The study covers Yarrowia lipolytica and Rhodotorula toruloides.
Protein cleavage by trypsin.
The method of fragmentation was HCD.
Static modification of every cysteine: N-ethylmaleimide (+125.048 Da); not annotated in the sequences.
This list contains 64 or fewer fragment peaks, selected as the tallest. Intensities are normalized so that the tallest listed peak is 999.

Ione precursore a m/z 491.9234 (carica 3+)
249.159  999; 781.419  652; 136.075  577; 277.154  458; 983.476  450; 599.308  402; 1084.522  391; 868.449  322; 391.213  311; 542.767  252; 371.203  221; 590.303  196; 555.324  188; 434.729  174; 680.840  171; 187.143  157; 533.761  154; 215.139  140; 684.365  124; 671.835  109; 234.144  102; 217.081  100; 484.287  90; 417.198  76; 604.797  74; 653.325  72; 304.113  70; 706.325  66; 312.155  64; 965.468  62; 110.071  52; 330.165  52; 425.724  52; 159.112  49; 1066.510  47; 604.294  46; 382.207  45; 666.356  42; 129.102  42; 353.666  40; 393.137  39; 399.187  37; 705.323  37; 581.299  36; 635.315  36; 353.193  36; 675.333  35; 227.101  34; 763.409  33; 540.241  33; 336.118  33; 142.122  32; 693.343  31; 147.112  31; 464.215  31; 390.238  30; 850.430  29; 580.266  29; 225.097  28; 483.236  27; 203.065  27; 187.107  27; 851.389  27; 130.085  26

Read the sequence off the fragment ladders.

In neutral form, the 3+ precursor at m/z 491.9234 has a mass of 1472.748 Da.

With water plus a proton (19.018) as the starting point, the y ladder from the C-terminus reads:
y1 147.112: +128.094 = K
y2 234.144: +87.032 = S
y3 371.203: +137.059 = H
y4 484.287: +113.084 = L/I
y5 555.324: +71.037 = A
y6 684.365: +129.041 = E
y7 781.419: +97.054 = P
y8 868.449: +87.030 = S
y9 983.476: +115.027 = D
y10 1084.522: +101.046 = T
Last y -> MH+ (whole peptide): 389.23 = a gap (residues unknown)

b series read N-terminus first; origin at a proton (1.007):
b2 277.154: +276.147 = a gap that may be L/I + Y (this step gives no order)
b3 390.238: +113.084 = L/I
b 693.343: +303.105 = a gap (residues unknown)

Combined: {276.147}LTDSPEALHSK. These steps give only the mass of each gap. Mass does not tell L from I, so L stands for either.

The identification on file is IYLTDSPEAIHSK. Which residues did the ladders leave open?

IY accounts for the 276.147 gap (calc. 276.147).
Peptide mass: 1472.751 Da (calculated).

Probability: 99%
Peak assignments: 147.112 [y1], 234.144 [y2], 371.203 [y3], 484.287 [y4], 555.324 [y5], 684.365 [y6], 781.419 [y7], 391.213 [y7 2+], 868.449 [y8], 434.729 [y8 2+], 983.476 [y9], 1084.522 [y10], 542.767 [y10 2+], 599.308 [y11 2+], 680.840 [y12 2+], 277.154 [b2], 390.238 [b3], 693.343 [b6], 129.102 [y1-H2O], 130.085 [y1-NH3], 353.193 [y3-H2O], 666.356 [y6-H2O], 763.409 [y7-H2O], 382.207 [y7-H2O 2+], 425.724 [y8-H2O 2+], 965.468 [y9-H2O], 483.236 [y9-H2O 2+], 1066.510 [y10-H2O], 533.761 [y10-H2O 2+], 590.303 [y11-H2O 2+], 671.835 [y12-H2O 2+], 675.333 [b6-H2O], 249.159 [a2], 187.143 [int LT-CO], 203.065 [int DS], 215.139 [int LT], 217.081 [int TD], 225.097 [int HS], 227.101 [int PE], 304.113 [int TDS], 312.155 [int LTD-H2O], 330.165 [int LTD], 417.198 [int LTDS], 635.315 [int PEAIHS], 110.071 [immonium H], 136.075 [immonium Y]